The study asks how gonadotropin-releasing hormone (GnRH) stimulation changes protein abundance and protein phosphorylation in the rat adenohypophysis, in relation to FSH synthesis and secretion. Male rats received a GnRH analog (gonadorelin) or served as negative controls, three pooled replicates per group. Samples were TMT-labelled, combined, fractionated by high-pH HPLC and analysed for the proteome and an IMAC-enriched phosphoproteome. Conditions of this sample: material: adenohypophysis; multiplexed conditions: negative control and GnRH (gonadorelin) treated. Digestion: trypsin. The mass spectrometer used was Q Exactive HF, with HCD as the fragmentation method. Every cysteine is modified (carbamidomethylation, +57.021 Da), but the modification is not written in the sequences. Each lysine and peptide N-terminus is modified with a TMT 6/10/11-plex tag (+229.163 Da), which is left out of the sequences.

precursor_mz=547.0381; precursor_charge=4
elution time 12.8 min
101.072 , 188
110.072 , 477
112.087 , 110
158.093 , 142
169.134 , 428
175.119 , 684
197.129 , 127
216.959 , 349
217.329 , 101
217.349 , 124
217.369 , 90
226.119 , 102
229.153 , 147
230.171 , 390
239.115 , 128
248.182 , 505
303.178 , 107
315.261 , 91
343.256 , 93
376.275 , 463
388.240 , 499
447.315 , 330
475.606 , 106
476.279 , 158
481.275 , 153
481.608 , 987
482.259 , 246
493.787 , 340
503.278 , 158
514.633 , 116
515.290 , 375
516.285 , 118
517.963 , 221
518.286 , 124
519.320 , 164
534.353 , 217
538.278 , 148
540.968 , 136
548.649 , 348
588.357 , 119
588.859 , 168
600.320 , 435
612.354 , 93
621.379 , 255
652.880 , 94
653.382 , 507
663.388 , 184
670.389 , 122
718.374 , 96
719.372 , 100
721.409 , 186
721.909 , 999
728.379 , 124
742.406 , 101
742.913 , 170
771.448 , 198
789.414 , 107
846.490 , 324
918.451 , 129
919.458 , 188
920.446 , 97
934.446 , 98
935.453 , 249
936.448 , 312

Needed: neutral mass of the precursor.
Taking the proton mass 1.00728 off the m/z and then multiplying by 4 gives 2184.123 Da.

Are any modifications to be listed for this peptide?
None.

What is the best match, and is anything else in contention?
1) ASPDQNASTHTPQSSAK: 99%

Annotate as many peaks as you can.
101.072 -> immonium Q; 110.072 -> immonium H; 230.171 -> tag ion; 376.275 -> y1; 388.240 -> b2; 447.315 -> y2; 600.320 -> b4; 621.379 -> y4; 728.379 -> b5; 846.490 -> y6; 934.446 -> y16-NH3^2

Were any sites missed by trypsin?
It has none.

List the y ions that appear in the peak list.
y1, y2, y4 and y6.

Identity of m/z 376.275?
The annotation at m/z 376.275 is y1, which stands for the last residue (K), charge 1+.